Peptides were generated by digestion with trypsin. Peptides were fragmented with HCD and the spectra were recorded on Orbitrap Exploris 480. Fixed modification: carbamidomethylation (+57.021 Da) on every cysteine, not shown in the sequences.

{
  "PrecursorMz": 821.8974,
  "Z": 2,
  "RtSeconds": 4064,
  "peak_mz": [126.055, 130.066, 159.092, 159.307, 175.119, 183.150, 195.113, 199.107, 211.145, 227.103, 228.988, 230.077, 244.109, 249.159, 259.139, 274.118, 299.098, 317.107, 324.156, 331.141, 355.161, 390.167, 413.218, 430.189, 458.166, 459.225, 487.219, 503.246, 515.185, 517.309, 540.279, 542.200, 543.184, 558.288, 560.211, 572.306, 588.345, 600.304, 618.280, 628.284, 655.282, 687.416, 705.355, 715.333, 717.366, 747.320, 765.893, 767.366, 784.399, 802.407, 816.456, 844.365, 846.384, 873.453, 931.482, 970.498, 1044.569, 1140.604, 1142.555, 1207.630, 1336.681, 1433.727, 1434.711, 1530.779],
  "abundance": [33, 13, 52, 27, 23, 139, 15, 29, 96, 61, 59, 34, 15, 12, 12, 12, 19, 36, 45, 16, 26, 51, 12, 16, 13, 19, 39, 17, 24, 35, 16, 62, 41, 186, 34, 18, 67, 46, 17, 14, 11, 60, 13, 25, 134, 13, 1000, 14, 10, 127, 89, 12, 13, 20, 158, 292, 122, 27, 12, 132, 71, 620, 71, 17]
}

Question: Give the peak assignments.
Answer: 159.09 is immonium W | 230.08 is b(2) | 299.10 is b(3)-H2O | 317.11 is b(3) | 331.14 is int(SWG) | 355.16 is int(PGAE) | 413.22 is int(PAPF) | 540.28 is y(6)-H2O | 542.20 is b(5)-H2O | 543.18 is b(5)-NH3 | 558.29 is y(6) | 560.21 is b(5) | 655.28 is b(6)-H2O | 705.36 is y(7) | 784.40 is y(8)-H2O | 802.41 is y(8) | 873.45 is y(9) | 970.50 is y(10) | 1140.60 is y(12)

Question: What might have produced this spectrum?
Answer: {"DNSWGIPAPFPGAEGK": "very strong, 99%"}

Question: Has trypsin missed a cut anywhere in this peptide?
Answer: None were missed.